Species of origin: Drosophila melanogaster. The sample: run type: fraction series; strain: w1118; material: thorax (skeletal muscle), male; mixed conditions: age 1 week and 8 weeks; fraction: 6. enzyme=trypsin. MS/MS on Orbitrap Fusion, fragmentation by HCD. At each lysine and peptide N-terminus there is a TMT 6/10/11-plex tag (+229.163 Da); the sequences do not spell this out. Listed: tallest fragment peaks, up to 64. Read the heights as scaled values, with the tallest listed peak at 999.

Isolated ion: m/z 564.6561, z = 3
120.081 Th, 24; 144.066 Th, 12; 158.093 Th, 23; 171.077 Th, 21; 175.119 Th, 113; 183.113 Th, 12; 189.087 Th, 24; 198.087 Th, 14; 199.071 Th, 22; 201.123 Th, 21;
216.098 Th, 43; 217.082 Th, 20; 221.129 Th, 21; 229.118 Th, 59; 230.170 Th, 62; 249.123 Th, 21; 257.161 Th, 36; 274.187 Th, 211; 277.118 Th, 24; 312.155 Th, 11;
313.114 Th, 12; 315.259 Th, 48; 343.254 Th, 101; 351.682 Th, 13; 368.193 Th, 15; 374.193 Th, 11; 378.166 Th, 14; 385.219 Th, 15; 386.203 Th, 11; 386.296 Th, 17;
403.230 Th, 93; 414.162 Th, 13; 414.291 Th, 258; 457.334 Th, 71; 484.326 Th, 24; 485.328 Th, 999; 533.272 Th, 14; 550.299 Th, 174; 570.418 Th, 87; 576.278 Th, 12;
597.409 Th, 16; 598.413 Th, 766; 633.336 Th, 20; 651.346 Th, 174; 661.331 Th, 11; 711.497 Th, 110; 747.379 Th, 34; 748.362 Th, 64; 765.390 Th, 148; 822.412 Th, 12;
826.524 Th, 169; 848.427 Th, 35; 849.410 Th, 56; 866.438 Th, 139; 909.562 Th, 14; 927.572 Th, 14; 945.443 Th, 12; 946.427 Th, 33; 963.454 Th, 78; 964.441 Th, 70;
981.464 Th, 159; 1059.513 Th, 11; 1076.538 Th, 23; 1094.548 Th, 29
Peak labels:
ion	m/z
imm F	120.081
y1-NH3	158.093
y1	175.119
int. DT-CO	189.087
int. TN-H2O	198.087
int. DT-H2O	199.071
int. LD-CO	201.123
int. TN	216.098
int. DT	217.082
int. TF-CO	221.129
int. LD	229.118
tag ion	230.170
int. TF	249.123
y2-NH3	257.161
y2	274.187
int. FE	277.118
a1	315.259
b1	343.254
y6-H2O^2	374.193
int. TFE	378.166
y3-H2O	385.219
y3-NH3	386.203
a2	386.296
y3	403.230
b2	414.291
a3	457.334
b3	485.328
y4-NH3	533.272
y4	550.299
a4	570.418
b4	598.413
y5-H2O	633.336
y5	651.346
b5	711.497
y6-H2O	747.379
y6-NH3	748.362
y6	765.390
b6	826.524
y7-H2O	848.427
y7-NH3	849.410
y7	866.438
b7-H2O	909.562
b7	927.572
y8-H2O	963.454
y8-NH3	964.441
y8	981.464
y9-H2O	1076.538
y9	1094.548
Matches: {"IAAILDTNTFEVR": "almost certain"}
Modifications: only the fixed ones
Theoretical neutral mass: 1690.9457 Da
Matched intensity: 95%
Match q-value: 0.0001
Neutral mass: 1690.946 Da
Order taken from the database: none